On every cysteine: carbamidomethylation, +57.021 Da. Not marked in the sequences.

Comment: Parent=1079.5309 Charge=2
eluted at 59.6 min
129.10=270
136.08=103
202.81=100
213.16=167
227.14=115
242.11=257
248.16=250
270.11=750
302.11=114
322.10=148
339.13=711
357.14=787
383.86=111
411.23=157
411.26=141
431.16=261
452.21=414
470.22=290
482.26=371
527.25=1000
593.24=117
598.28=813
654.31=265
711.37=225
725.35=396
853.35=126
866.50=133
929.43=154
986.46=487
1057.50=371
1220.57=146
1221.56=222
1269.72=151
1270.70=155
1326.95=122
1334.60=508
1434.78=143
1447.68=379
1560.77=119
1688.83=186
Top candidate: [+26.0157]-NESLGALINYAGGFAGDAYTK
How sure: probable, 90%
Not ruled out: -
Modified residues: an acetaldehyde adduct on the N-terminus
Theoretical neutral mass: 2157.0378 Da
Error: +4.4 ppm
Bonds covered: 16 of 20
Measured neutral mass: 2157.047 Da
Fragment matches:
* 129.10 = y1-H2O
* 136.08 = immonium Y
* 242.11 = a2
* 248.16 = y2
* 270.11 = b2
* 339.13 = b3-H2O
* 357.14 = b3
* 411.23 = y3
* 452.21 = b4-H2O
* 470.22 = b4
* 482.26 = y4
* 527.25 = b5
* 598.28 = b6
* 654.31 = y6
* 711.37 = b7
* 725.35 = y7
* 929.43 = y9
* 986.46 = y10
* 1057.50 = y11
* 1220.57 = y12
* 1334.60 = y13
* 1447.68 = y14
* 1560.77 = y15
* 1688.83 = y17

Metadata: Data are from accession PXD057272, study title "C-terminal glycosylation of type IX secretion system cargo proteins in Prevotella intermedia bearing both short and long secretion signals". The material is from Prevotella intermedia ATCC 25611 = DSM 20706. Sample conditions: strain: ATCC 25611; medium: brain-heart infusion and tryptic soy broth with hemin, vitamin K and cysteine; time: 24 h growth. Digest: trypsin. The measurements were made on Orbitrap Fusion Lumos.